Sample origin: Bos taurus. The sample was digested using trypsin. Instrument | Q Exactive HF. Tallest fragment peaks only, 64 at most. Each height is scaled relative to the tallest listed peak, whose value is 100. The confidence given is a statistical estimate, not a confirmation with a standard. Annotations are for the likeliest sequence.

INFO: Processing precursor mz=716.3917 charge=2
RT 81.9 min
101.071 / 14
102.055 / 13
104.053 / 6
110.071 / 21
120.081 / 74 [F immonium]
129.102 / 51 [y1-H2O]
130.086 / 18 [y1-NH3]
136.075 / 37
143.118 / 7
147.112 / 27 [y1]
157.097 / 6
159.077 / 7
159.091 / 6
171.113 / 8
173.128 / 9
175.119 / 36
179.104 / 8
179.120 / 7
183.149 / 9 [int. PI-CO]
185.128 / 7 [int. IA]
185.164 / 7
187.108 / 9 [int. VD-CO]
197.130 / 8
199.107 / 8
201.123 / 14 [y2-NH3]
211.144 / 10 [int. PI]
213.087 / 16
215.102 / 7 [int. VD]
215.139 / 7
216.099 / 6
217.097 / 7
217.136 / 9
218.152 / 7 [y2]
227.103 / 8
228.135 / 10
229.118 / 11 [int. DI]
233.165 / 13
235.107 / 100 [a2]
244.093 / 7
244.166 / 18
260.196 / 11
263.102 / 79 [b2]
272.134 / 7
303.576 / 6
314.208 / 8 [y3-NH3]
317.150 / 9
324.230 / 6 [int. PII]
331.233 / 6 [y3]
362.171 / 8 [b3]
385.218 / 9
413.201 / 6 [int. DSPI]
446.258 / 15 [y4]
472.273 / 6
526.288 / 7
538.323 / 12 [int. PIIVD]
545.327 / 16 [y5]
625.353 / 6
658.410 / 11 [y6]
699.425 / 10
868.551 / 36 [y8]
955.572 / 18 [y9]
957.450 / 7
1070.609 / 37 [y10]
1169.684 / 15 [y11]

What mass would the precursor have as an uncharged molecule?
From (m/z − 1.00728) × 2 we get 1430.769 Da.

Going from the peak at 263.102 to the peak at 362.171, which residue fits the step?
Measured gap 99.069 versus residue mass 99.068: a match to valine (V).

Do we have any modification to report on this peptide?
Reportable modification: yes; deamidation on N1.

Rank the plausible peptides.
N(+0.98)FVDSPIIVDIAK
Confidence: secure, 98%

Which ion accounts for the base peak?
The m/z 235.107 peak is a2, meaning the first 2 residues (NF), charge 1+, minus CO.